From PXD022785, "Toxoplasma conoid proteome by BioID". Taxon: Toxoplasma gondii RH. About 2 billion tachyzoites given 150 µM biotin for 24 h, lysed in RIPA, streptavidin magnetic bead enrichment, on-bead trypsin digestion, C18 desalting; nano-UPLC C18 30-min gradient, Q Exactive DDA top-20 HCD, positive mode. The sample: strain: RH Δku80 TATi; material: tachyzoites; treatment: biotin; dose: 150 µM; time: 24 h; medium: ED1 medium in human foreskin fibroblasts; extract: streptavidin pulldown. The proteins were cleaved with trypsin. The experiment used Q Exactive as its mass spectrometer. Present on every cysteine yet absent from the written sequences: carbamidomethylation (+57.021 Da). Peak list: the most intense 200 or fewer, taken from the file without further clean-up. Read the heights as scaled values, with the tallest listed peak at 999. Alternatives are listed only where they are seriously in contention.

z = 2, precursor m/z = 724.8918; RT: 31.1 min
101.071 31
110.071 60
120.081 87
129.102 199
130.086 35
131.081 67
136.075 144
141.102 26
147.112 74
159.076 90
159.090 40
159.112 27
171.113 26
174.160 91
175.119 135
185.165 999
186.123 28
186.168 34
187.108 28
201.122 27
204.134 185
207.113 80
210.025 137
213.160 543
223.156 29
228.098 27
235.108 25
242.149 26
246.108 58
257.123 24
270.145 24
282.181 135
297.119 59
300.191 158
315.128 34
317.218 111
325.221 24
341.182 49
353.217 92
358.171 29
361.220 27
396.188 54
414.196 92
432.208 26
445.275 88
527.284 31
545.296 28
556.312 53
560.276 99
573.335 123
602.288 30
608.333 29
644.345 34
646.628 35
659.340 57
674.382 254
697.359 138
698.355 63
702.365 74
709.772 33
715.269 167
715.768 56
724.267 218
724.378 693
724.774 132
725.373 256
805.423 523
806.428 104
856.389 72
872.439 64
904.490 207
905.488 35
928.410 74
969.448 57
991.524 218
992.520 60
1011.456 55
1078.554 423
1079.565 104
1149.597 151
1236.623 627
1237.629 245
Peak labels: {"147.112": "y1", "204.134": "y2", "317.218": "y3", "445.275": "y4", "573.335": "y5", "674.382": "y6", "805.423": "y7", "904.490": "y8", "991.524": "y9", "1078.554": "y10", "1149.597": "y11", "1236.623": "y12", "213.160": "b2", "300.191": "b3", "545.296": "b6", "129.102": "y1-H2O", "130.086": "y1-NH3", "186.123": "y2-H2O", "187.108": "y2-NH3", "556.312": "y5-NH3", "659.340": "y13-H2O++", "282.181": "b3-H2O", "353.217": "b4-H2O", "527.284": "b6-H2O", "185.165": "a2", "131.081": "internal SA-CO", "159.076": "internal SA", "171.113": "internal LG", "228.098": "internal SAS-H2O", "242.149": "internal QL", "246.108": "internal SAS", "257.123": "internal QQ", "358.171": "internal TQQ", "101.071": "Imm-Q", "186.168": "a2 isotope", "806.428": "y7 isotope", "905.488": "y8 isotope", "992.520": "y9 isotope", "1079.565": "y10 isotope", "1237.629": "y12 isotope"}
Best hit: LVSASSVMTQQLGK (0.99)
Modified residues: none | Molecular formula: C61H109N17O21S | Calculated monoisotopic mass: 1447.7705 Da | Error: -1.0 ppm | Explained intensity: 63% | Backbone bonds with an ion: 12 of 13 | From protein: Pyruvate kinase (BN1205_077720, A0A0F7UWM4) | Position in protein: 22-35